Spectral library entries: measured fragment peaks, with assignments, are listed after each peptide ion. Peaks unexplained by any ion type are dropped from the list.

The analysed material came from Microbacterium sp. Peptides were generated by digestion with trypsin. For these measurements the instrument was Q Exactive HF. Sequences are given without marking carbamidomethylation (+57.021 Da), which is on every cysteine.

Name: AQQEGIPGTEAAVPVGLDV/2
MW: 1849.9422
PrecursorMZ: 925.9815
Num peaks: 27
200.103 119 b2
233.113 255 y2
254.150 426 internal PVG
268.165 32 internal GIP
286.140 122 internal GLD
300.155 28 internal EGI
311.135 27 b3-17
315.129 85 internal QEG
328.159 81 b3
367.234 220 internal AVPV
371.190 37 internal EAAV
385.170 121 internal PGTE
428.213 45 internal QEGI
456.209 106 internal PGTEA
457.207 28 b4
514.227 86 b5
527.246 315 internal PGTEAA
581.323 26 y6-18
599.339 999 y6
609.297 103 b6-18
610.283 110 b6-17
627.309 211 b6
698.408 84 y7
1082.523 28 b11
1153.554 37 b12
1224.646 208 y13
1252.608 118 b13
Estimated probability: 99%

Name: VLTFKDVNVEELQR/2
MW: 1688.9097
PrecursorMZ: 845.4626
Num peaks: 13
120.081 702 imm F
175.118 198 y1
185.164 161 a2
213.160 243 b2
276.171 210 internal FK
296.195 254 b3-18
314.208 388 b3
416.262 149 y3
887.453 441 y7
986.526 368 y8
1101.550 999 y9
1229.648 579 y10
1376.726 137 y11
Estimated probability: 99%